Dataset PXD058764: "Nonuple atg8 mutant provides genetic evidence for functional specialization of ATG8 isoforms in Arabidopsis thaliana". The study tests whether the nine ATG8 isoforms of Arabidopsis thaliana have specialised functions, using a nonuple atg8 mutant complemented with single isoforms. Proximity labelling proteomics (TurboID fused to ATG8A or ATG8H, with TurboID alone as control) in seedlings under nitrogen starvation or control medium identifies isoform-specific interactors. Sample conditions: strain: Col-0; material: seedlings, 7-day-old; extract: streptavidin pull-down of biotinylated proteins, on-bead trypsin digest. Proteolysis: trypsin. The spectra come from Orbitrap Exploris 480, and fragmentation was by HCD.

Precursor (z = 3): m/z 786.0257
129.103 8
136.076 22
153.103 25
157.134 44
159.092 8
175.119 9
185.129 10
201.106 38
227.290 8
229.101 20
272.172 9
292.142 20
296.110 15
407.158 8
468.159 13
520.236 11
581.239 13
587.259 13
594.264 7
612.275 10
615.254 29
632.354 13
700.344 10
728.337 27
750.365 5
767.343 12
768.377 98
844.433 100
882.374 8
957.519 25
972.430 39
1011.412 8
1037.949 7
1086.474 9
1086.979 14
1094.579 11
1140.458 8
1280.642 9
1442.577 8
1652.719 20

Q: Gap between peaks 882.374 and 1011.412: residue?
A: A residue mass of 129.043, that of glutamate (E), matches the observed gap of 129.038.

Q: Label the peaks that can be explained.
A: y1-H2O (129.103); a2 (157.134); b2 (185.129); internal PGH (292.142); y2 (296.110); y4 (468.159); internal PMPGH (520.236); y5 (581.239); y7 (767.343); y8 (882.374); y18(2+) (972.430); y9 (1011.412); y19(2+) (1037.949); y20(2+) (1086.474); y20(2+) 13C (1086.979); y10 (1140.458); y13 (1442.577); y15 (1652.719)

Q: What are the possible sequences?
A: AIPMPGHPISSQEEDSVLGDC(mmts)K
Certainty: 99%